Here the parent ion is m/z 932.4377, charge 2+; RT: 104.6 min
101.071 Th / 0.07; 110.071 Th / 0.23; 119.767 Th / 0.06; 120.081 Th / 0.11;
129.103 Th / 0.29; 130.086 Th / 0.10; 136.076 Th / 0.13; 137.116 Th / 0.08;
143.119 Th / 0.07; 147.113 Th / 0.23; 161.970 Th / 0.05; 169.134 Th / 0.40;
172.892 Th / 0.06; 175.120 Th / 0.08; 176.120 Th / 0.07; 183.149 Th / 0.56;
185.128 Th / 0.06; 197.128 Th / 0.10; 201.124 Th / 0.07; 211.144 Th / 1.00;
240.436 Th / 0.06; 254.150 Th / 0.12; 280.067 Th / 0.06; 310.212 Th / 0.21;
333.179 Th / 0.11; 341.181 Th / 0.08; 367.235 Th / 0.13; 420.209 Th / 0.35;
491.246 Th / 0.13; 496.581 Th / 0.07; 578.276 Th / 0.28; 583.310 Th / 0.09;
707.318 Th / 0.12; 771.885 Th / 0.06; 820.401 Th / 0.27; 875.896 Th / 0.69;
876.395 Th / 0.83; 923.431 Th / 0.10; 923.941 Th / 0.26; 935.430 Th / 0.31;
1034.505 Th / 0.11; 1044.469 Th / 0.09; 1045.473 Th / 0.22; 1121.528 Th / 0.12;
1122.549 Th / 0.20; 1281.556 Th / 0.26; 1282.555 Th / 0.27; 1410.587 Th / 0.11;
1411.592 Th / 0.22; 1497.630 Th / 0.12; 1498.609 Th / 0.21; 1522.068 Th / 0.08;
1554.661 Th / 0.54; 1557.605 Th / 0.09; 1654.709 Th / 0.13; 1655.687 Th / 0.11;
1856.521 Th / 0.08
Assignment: LPVGSQ(deam)C(cam)SVDLESASGEK (99%)
Mods: deamidation on Q6 and carbamidomethylation on C7
Elemental formula: C76H126N20O32S
Calculated mass: 1862.8568 Da
Mass error: +2.2 ppm
Matched intensity: 73%
Cleavages seen: 16 of 17
Species: Homo sapiens
Neutral mass: 1862.861 Da
Stretches of unproven order: G16-E17
Fragment matches: y1-H2O at 129.103, y1-NH3 at 130.086, y1 at 147.113, internal PV-CO at 169.134, a2 at 183.149, internal PV at 197.128, b2 at 211.144, internal PVG at 254.150, b3 at 310.212, y3 at 333.179, internal PVGS at 341.181, b4 at 367.235, y4 at 420.209, y5 at 491.246, y6 at 578.276, b6 at 583.310, y7 at 707.318, y8 at 820.401, y17 2+ at 875.896, y17 2+ isotope at 876.395, precursor-H2O 2+ at 923.431, y9 at 935.430, y10 at 1034.505, b10 at 1044.469, y11 at 1121.528, y12 at 1281.556, y12 isotope at 1282.555, y13 at 1410.587, y14 at 1497.630, y15 at 1554.661

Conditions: The biological source of the sample is Homo sapiens. Sample details: material: formalin-fixed paraffin-embedded tumor tissue; clinical group: diffuse large B-cell lymphoma; mixed: patient tumor and super-SILAC cell line standard; extract: tryptic peptides, strong anion exchange fractionation. For digestion, trypsin was used. Fragmented by HCD.